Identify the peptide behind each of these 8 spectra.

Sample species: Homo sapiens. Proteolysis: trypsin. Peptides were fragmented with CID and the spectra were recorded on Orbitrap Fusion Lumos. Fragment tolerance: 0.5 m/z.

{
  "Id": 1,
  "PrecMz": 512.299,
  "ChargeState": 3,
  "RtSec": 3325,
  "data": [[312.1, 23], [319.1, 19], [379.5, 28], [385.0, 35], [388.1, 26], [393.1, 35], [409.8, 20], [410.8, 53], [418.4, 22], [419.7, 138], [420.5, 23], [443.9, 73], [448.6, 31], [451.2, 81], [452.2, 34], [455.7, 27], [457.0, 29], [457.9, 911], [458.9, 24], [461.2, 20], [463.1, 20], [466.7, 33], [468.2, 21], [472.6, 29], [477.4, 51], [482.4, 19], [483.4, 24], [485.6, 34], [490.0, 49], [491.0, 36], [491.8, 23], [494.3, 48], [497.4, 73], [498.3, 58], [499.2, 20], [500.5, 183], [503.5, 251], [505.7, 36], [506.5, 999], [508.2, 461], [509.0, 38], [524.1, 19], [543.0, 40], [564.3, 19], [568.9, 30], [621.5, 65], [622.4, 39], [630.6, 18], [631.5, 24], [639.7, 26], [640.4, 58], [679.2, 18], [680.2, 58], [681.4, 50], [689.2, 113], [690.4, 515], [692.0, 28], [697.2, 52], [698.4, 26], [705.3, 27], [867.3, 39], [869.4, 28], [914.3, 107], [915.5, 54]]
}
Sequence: [TMTpro]-QDSAAHLGK[TMTpro] (highly likely)
Modifications: a TMTpro tag on the N-terminus and a TMTpro tag on K9; Molecular formula: C54[13C]14H113N15[15N]4O20; Theoretical neutral mass: 1533.8760 Da; Explained intensity: 51%; Protein's organism: Homo sapiens; Neutral mass: 1533.875 Da
Interpreted peaks: y1 (451.2) | y1 M+1 (452.2) | b6^2 (457.9) | parent-H2O^3 (506.5) | y2 (508.2) | y2 M+1 (509.0) | y3 (621.5) | b4-NH3 (689.2) | b6 (914.3) | b6 M+1 (915.5)

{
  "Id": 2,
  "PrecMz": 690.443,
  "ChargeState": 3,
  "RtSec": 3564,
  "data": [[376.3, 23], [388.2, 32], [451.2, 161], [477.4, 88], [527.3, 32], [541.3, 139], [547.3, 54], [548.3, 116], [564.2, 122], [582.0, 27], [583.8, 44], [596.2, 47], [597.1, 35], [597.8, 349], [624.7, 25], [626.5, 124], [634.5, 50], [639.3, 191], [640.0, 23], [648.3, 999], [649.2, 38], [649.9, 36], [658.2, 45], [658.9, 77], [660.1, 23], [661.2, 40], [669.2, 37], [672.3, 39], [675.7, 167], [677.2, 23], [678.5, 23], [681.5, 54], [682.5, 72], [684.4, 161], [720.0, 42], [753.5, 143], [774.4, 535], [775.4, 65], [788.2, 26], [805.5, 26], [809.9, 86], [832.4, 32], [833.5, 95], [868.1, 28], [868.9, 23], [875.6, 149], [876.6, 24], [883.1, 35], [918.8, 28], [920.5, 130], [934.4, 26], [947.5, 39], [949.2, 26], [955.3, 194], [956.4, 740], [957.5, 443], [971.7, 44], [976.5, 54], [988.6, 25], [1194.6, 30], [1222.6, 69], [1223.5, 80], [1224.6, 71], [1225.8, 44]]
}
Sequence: [TMTpro]-SK[TMTpro]EQLTPLIK[TMTpro] (almost certain)
Modifications: a TMTpro tag on the N-terminus, a TMTpro tag on K2 and a TMTpro tag on K10; Molecular formula: C76[13C]21H168N16[15N]6O25; Theoretical neutral mass: 2068.3078 Da; Explained intensity: 48%; Protein's organism: Homo sapiens; Neutral mass: 2068.307 Da
Interpreted peaks: y1 (451.2) | b3^2 (477.4) | b4^2 (541.3) | y2-NH3 (547.3) | y2 (564.2) | b5^2 (597.8) | b6-H2O^2 (639.3) | b6^2 (648.3) | parent-H2O^3 (684.4) | b8^2 (753.5) | y4 (774.4) | y4 M+1 (775.4) | b9^2 (809.9) | y5 (875.6) | y5 M+1 (876.6) | y6 (988.6) | b5 (1194.6)

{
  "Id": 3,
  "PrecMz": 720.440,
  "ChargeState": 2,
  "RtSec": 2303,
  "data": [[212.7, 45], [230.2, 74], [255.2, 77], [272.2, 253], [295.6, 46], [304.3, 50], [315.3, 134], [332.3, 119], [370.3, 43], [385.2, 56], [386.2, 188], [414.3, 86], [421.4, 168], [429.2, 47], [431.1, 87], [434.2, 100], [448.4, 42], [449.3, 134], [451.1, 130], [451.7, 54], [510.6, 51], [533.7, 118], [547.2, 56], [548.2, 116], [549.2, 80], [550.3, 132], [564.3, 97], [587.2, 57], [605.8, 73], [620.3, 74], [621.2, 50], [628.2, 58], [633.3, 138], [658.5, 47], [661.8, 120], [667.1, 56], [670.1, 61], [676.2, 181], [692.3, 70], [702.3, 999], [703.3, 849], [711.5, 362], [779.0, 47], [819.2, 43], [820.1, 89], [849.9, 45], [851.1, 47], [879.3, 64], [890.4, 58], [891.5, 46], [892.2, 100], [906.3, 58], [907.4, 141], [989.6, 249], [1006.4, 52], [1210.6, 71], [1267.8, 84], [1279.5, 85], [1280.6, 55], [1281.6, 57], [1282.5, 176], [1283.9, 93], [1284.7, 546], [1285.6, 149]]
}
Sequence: [TMTpro]-EVGAGTAVK[TMTpro] (highly likely)
Modifications: a TMTpro tag on the N-terminus and a TMTpro tag on K9; Molecular formula: C51[13C]14H112N12[15N]4O19; Theoretical neutral mass: 1438.8641 Da; Explained intensity: 16%; Protein's organism: Homo sapiens; Neutral mass: 1438.865 Da
Interpreted peaks: b1 (434.2) | y1 (451.1) | y2 (550.3) | a4 (633.3) | parent-H2O^2 (711.5) | b7 (890.4) | y7 (907.4) | b8 (989.6)

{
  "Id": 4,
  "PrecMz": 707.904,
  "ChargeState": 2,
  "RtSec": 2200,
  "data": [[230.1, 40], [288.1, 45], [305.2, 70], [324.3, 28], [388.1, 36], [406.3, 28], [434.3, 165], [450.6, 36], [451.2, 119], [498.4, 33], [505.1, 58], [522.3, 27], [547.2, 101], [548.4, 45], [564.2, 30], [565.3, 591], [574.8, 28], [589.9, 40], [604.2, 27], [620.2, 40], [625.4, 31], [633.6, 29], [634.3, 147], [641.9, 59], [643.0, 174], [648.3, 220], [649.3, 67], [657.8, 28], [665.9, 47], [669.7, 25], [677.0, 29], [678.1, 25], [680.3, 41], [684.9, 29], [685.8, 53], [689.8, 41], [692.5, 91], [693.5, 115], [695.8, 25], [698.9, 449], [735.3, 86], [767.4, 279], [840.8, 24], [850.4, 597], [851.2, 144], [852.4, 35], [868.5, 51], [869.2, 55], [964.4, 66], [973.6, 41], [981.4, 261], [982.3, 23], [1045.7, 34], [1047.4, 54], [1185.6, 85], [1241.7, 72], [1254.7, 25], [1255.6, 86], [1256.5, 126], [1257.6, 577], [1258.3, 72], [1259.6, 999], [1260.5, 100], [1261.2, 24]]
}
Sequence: [TMTpro]-ELTSDNK[TMTpro] (almost certain)
Modifications: a TMTpro tag on the N-terminus and a TMTpro tag on K7; Molecular formula: C48[13C]14H105N11[15N]4O21; Theoretical neutral mass: 1413.7961 Da; Explained intensity: 46%; Protein's organism: Homo sapiens; Neutral mass: 1413.793 Da
Interpreted peaks: a1 (406.3) | b1 or y1-NH3 (434.3) | y1 (451.2) | b2 (547.2) | y2 (565.3) | a3 (620.2) | b3 (648.3) | b3 M+1 (649.3) | y3 (680.3) | parent-H2O^2 (698.9) | b4 (735.3) | y4 (767.4) | b5 (850.4) | b5 M+1 (851.2) | y5 (868.5) | b6 (964.4) | y6 (981.4) | y6 M+1 (982.3)

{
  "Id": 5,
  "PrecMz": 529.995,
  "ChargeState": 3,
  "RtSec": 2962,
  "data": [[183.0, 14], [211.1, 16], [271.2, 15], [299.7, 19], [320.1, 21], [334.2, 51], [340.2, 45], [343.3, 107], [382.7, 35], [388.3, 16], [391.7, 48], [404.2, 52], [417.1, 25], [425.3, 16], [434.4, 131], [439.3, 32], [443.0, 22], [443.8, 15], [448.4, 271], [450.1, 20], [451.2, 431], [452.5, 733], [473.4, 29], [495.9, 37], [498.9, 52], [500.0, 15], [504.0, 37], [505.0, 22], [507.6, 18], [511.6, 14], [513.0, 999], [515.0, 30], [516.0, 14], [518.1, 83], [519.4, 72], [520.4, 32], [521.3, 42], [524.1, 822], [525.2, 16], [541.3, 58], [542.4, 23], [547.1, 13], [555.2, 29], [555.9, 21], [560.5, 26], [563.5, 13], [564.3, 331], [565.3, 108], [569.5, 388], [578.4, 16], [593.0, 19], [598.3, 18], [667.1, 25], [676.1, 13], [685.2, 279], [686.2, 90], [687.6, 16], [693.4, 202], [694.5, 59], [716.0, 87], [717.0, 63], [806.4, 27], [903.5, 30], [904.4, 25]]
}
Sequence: [TMTpro]-VHGSPLELK[TMTpro] (almost certain)
Modifications: a TMTpro tag on the N-terminus and a TMTpro tag on K9; Molecular formula: C60[13C]14H124N14[15N]4O19; Theoretical neutral mass: 1586.9641 Da; Explained intensity: 66%; Protein's organism: Homo sapiens; Neutral mass: 1586.963 Da
Interpreted peaks: b4^2 (343.3) | b5^2 (391.7) | b1 (404.2) | b6^2 (448.4) | y1 (451.2) | y5^2 (452.5) | y6^2 (495.9) | b7^2 (513.0) | b2 (541.3) | b2 M+1 (542.4) | y2 (564.3) | y2 M+1 (565.3) | b8^2 (569.5) | b4 (685.2) | b4 M+1 (686.2) | y3 (693.4) | y3 M+1 (694.5) | y4 (806.4) | y5 (903.5)

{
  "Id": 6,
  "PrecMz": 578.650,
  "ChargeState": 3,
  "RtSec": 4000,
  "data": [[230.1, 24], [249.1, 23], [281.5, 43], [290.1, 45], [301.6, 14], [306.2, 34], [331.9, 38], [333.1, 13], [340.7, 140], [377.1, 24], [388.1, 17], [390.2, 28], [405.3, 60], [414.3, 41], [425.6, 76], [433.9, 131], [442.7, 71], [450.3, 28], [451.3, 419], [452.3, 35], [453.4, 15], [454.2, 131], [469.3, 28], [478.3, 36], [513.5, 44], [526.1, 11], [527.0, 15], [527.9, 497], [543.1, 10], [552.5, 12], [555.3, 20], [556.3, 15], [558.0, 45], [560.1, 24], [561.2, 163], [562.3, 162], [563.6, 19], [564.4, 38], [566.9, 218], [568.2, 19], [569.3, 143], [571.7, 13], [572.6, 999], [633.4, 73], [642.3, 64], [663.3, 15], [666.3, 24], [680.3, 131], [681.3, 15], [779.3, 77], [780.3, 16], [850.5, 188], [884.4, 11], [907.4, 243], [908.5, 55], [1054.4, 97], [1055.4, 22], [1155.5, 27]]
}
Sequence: [TMTpro]-DMDIAGFTQK[TMTpro] (almost certain)
Modifications: a TMTpro tag on the N-terminus and a TMTpro tag on K10; Molecular formula: C64[13C]14H126N14[15N]4O23S; Theoretical neutral mass: 1732.9315 Da; Explained intensity: 78%; Protein's organism: Homo sapiens; Neutral mass: 1732.928 Da
Interpreted peaks: y2^2 (290.1) | y3^2 (340.7) | y4^2 (414.3) | y5-H2O^2 (433.9) | y5^2 (442.7) | y1 (451.3) | y1 M+1 (452.3) | b6^2 (454.2) | y6-H2O^2 (469.3) | y6^2 (478.3) | b7^2 (527.9) | y2-H2O (561.2) | b8-H2O^2 (569.3) | parent-H2O^3 (572.6) | b9-H2O^2 (633.4) | b9^2 (642.3) | b3 (666.3) | y3 (680.3) | y3 M+1 (681.3) | b4 (779.3) | b4 M+1 (780.3) | b5 (850.5) | b6 (907.4) | b6 M+1 (908.5) | b7 (1054.4) | b7 M+1 (1055.4) | b8 (1155.5)

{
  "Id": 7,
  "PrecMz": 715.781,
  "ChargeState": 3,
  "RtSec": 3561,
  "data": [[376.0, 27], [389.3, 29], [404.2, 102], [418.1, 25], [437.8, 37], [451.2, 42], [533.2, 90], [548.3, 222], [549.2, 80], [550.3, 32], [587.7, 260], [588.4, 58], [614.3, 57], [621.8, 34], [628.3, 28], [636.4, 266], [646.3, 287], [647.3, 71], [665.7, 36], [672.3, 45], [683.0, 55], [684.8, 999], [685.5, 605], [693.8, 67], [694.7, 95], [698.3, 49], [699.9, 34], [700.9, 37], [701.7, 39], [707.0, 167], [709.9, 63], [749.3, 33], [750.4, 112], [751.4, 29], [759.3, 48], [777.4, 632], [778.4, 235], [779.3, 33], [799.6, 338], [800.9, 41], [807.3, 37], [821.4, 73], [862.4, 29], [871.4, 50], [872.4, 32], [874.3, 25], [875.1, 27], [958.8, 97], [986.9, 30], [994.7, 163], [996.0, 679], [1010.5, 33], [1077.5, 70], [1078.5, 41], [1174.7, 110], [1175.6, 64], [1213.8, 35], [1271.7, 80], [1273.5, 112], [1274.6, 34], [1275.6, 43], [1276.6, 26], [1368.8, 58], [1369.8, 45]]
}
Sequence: [TMTpro]-VEIMPPPPK[TMTpro]PK[TMTpro] (almost certain)
Modifications: a TMTpro tag on the N-terminus, a TMTpro tag on K9 and a TMTpro tag on K11; Molecular formula: C82[13C]21H172N16[15N]6O23S; Theoretical neutral mass: 2144.3213 Da; Explained intensity: 56%; Protein's organism: Homo sapiens; Neutral mass: 2144.321 Da
Interpreted peaks: b1 (404.2) | b5^2 (437.8) | y1 (451.2) | b2 (533.2) | y2 (548.3) | y2 M+1 (549.2) | y5^2 (587.7) | b3-H2O (628.3) | y6^2 (636.4) | b3 (646.3) | b3 M+1 (647.3) | y7^2 (684.8) | y8^2 (750.4) | b4 (777.4) | b4 M+1 (778.4) | b9^2 (799.6) | y10^2 (871.4) | y5 (1174.7) | y5 M+1 (1175.6) | y6 (1271.7) | y7 (1368.8) | y7 M+1 (1369.8)

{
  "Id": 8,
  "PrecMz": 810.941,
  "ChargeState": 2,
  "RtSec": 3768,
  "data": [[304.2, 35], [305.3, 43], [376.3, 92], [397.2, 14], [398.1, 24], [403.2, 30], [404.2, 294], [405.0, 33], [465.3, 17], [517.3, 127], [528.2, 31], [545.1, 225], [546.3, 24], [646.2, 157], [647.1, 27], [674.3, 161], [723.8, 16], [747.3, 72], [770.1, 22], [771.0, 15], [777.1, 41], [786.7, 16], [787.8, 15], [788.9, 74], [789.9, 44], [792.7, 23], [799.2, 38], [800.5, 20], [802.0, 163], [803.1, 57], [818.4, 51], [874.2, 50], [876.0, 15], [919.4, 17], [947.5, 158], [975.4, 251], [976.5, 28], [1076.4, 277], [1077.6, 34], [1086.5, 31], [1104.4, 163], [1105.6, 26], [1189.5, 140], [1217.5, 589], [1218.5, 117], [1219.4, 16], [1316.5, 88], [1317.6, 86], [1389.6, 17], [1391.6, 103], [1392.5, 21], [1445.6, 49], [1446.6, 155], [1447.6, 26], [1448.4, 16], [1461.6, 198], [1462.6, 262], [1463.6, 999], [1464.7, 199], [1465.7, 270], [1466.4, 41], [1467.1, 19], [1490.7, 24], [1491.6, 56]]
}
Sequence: [TMTpro]-VLETAEEIQER (almost certain)
Modifications: a TMTpro tag on the N-terminus; Molecular formula: C63[13C]7H118N16[15N]2O25; Theoretical neutral mass: 1619.8691 Da; Explained intensity: 52%; Protein's organism: Homo sapiens; Neutral mass: 1619.867 Da
Interpreted peaks: y2 (304.2) | a1 (376.3) | b1 (404.2) | b2 (517.3) | y4-NH3 (528.2) | y4 (545.1) | y4 M+1 (546.3) | b3 (646.2) | b3 M+1 (647.1) | y5 (674.3) | b4 (747.3) | parent-H2O^2 (802.0) | b5 (818.4) | b6 (947.5) | y8 (975.4) | y8 M+1 (976.5) | b7 (1076.4) | b7 M+1 (1077.6) | y9-H2O (1086.5) | y9 (1104.4) | b8 (1189.5) | y10 (1217.5) | y10 M+1 (1218.5) | b10 (1446.6) | b10 M+1 (1447.6)